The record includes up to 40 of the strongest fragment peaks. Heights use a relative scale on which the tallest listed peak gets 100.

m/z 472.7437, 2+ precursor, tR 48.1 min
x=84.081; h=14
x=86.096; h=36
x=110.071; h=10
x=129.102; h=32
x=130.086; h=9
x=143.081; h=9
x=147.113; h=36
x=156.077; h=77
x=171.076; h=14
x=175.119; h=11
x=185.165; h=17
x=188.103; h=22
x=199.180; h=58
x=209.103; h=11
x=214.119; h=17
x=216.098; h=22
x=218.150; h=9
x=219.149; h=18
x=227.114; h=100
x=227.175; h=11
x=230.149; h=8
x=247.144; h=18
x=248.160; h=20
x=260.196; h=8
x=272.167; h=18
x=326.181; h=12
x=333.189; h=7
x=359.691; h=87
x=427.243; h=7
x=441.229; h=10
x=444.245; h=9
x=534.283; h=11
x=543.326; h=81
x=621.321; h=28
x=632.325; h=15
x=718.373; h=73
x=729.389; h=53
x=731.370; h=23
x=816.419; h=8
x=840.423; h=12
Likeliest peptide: NTGEPLGTR (near certain)
Modified residues: none; Theoretical neutral mass: 943.4723 Da; Precursor mass error: +0.6 ppm; Intensity explained: 24%; Backbone bonds with an ion: 4 of 8; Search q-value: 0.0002; Observed mass: 943.473 Da
Peak labels:
x=84.081; h=14; ion=unassigned
x=86.096; h=36; ion=Imm-L/I
x=110.071; h=10; ion=unassigned
x=129.102; h=32; ion=unassigned
x=130.086; h=9; ion=unassigned
x=143.081; h=9; ion=unassigned
x=147.113; h=36; ion=unassigned
x=156.077; h=77; ion=unassigned
x=171.076; h=14; ion=unassigned
x=175.119; h=11; ion=y1
x=185.165; h=17; ion=unassigned
x=188.103; h=22; ion=a2
x=199.180; h=58; ion=unassigned
x=209.103; h=11; ion=unassigned
x=214.119; h=17; ion=unassigned
x=216.098; h=22; ion=b2
x=218.150; h=9; ion=unassigned
x=219.149; h=18; ion=unassigned
x=227.114; h=100; ion=unassigned
x=227.175; h=11; ion=unassigned
x=230.149; h=8; ion=unassigned
x=247.144; h=18; ion=unassigned
x=248.160; h=20; ion=unassigned
x=260.196; h=8; ion=unassigned
x=272.167; h=18; ion=y5++
x=326.181; h=12; ion=unassigned
x=333.189; h=7; ion=y3
x=359.691; h=87; ion=unassigned
x=427.243; h=7; ion=unassigned
x=441.229; h=10; ion=unassigned
x=444.245; h=9; ion=unassigned
x=534.283; h=11; ion=unassigned
x=543.326; h=81; ion=y5
x=621.321; h=28; ion=unassigned
x=632.325; h=15; ion=unassigned
x=718.373; h=73; ion=unassigned
x=729.389; h=53; ion=y7
x=731.370; h=23; ion=unassigned
x=816.419; h=8; ion=unassigned
x=840.423; h=12; ion=unassigned

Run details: Recorded for this sample: organism: Saccharomyces cerevisiae. The peptides come from proteins digested with trypsin. Peptide fragmentation: HCD.